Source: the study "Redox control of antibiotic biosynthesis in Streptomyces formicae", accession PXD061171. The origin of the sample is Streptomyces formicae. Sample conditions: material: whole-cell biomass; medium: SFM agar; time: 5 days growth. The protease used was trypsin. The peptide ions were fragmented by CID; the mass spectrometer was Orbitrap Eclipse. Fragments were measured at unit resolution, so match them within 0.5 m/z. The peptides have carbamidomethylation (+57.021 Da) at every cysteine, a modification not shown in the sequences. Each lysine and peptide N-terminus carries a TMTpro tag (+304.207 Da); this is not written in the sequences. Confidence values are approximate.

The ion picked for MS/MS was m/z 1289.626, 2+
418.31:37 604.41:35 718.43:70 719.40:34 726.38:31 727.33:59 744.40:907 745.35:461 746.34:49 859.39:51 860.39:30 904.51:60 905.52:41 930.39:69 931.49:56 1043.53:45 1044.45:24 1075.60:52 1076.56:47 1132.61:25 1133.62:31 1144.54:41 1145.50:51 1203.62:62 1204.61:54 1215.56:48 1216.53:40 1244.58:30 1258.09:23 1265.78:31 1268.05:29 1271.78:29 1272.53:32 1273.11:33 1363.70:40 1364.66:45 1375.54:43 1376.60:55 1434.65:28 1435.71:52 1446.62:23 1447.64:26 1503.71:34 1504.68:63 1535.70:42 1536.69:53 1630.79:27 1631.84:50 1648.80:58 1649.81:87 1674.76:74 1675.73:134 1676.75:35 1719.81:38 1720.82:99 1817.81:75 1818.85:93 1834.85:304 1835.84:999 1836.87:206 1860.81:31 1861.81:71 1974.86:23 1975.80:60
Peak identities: 418.31 (b1) | 604.41 (b2) | 718.43 (b3) | 719.40 (b3 iso1) | 726.38 (y7-H2O) | 727.33 (y7-NH3) | 744.40 (y7) | 745.35 (y7 iso1) | 859.39 (y8) | 860.39 (y8 iso1) | 904.51 (b4) | 905.52 (b4 iso1) | 930.39 (y9) | 1043.53 (y10) | 1044.45 (y10 iso1) | 1075.60 (b6) | 1132.61 (b7) | 1144.54 (y11) | 1203.62 (b8) | 1204.61 (b8 iso1) | 1215.56 (y12) | 1216.53 (y12 iso1) | 1363.70 (b9) | 1375.54 (y13) | 1434.65 (b10) | 1446.62 (y14) | 1447.64 (y14 iso1) | 1503.71 (y15) | 1535.70 (b11) | 1630.79 (b12-H2O) | 1631.84 (b12-NH3) | 1648.80 (b12) | 1674.76 (y17) | 1719.81 (b13) | 1817.81 (b14-NH3) | 1818.85 (b14-NH3 iso1) | 1834.85 (b14) | 1860.81 (y18) | 1974.86 (y19)
Top hit: LWNWGNGACATIADPNSAAER
Probability correct: 99%
Could also be: none close
Mods: only the fixed ones
Chemical formula: C105[13C]7H169N31[15N]2O35S
Calculated mass: 2577.2355 Da
Cleavages seen: 13 of 20
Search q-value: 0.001
Protein match: Secreted protein (KY5_7565, A0A291QM91)
Measured neutral mass: 2577.237 Da
Termini: one end was not made by the enzyme
Order not fixed by the main ion series: G5-N6, P15-R21